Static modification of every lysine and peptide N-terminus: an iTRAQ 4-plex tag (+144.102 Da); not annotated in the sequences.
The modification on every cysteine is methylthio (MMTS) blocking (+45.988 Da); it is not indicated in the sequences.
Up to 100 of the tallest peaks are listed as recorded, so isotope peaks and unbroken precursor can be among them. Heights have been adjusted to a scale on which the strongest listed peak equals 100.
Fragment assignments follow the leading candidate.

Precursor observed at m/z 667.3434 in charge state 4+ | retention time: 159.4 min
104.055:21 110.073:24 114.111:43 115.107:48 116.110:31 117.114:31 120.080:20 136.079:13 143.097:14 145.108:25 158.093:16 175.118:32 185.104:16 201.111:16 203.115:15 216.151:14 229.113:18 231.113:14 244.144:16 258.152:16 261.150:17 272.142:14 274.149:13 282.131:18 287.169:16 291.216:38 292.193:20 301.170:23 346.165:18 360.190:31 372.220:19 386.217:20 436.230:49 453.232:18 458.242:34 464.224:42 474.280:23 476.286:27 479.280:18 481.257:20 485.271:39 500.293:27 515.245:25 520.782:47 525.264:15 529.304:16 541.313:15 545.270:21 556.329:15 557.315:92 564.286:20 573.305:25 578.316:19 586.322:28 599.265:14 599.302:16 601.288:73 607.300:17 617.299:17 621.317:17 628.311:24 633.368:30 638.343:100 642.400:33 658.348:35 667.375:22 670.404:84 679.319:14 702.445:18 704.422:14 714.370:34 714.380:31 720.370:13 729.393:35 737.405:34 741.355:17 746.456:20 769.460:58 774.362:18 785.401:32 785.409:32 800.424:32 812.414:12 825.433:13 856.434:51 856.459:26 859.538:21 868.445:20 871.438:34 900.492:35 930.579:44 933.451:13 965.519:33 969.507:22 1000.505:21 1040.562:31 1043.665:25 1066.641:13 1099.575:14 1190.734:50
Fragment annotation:
* 638.343 = y6
* 601.288 = b4
* 856.434 = b7
* 436.230 = a3
* 115.107 = reporter
* 520.782 = b9^2+
* 114.111 = reporter
* 464.224 = b3
* 485.271 = b8^2+
* 737.405 = y7
* 714.370 = b5
* 785.401 = b14-18^2+
* 785.409 = b6
* 175.118 = y1
* 1040.562 = b9
* 116.110 = reporter
* 117.114 = reporter
* 145.108 = whole tag
* 110.073 = imm H
* 104.055 = imm M
* 868.445 = y8
* 120.080 = imm F
* 621.317 = y6-17
* 185.104 = y3^2+
* 158.093 = y1-17
* 720.370 = y7-17
Proposed sequence: DGFHIAALAMAMVDNPMVPATGHR
P(correct): 99%
Mods: only the fixed ones; Molecular formula: C113[13C]3H184N33[15N]O32S3; Precursor mass error: +14.8 ppm; Share of listed intensity explained: 34%; Bond coverage: 12 of 23; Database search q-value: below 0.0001; From protein: Pyridine nucleotide-disulfide oxidoreductase (DN052_12750, A0A2W1KCZ1); Protein positions: 301-324; Observed mass: 2665.344 Da

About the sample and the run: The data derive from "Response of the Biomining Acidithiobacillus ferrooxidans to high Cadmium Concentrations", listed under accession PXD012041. This sample is of Acidithiobacillus ferrooxidans ATCC 53993 origin. Experimental condition: strain: ATCC 53993; material: cells; itraq mix: control (114), adapted to 100 mM CdSO4 (115), 60 min shock in 75 mM CdSO4 (116). For digestion, trypsin was used. MS/MS acquired on TripleTOF 5600.